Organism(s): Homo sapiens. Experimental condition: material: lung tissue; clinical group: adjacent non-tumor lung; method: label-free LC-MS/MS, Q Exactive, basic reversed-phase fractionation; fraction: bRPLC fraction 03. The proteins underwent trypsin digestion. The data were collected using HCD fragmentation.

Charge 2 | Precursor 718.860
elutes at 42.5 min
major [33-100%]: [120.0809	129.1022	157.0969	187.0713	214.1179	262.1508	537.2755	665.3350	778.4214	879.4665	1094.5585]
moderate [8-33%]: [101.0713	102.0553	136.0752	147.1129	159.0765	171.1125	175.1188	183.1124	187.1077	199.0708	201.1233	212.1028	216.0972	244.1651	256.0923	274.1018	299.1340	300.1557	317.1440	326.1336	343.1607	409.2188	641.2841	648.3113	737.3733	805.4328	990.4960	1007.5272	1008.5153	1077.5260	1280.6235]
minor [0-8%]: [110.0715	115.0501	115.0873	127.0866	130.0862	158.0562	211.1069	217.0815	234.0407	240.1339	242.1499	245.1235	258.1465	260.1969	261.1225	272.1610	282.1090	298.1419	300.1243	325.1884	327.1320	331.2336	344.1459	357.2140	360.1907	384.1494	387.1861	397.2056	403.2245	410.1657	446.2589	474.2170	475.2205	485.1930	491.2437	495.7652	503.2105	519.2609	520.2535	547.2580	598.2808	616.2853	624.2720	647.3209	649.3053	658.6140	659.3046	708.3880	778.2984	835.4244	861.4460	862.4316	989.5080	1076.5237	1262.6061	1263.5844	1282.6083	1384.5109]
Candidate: [Carbamyl]-LGESQTLQQFSR
Conf.: very high, 99%
Theoretical neutral mass: 1435.7056 Da
Explained intensity: 73%
Bond coverage: 11 of 11
Species: Homo sapiens
Measured neutral mass: 1435.705 Da
Labelled peaks: 175.12 is y1, 262.15 is y2, 409.22 is y3, 537.28 is y4, 665.34 is y5, 778.42 is y6, 879.47 is y7, 1007.53 is y8, 1094.56 is y9, 1280.62 is y11, 157.10 is b1, 214.12 is b2, 343.16 is b3, 659.30 is b6, 1262.61 is b11, 245.12 is y2-17, 520.25 is y4-17, 647.32 is y5-18, 648.31 is y5-17, 989.51 is y8-18, 990.50 is y8-17, 1077.53 is y9-17, 1263.58 is y11-17, 641.28 is b6-18, 129.10 is a1, 159.08 is internal GE-28, 187.07 is internal GE, 199.07 is internal ES-18, 216.10 is internal SQ, 217.08 is internal ES, 242.15 is internal LQ, 256.09 is internal GES-18, 274.10 is internal GES, 299.13 is internal SQT-18, 317.14 is internal SQT, 101.07 is imm. Q, 102.06 is imm. E, 120.08 is imm. F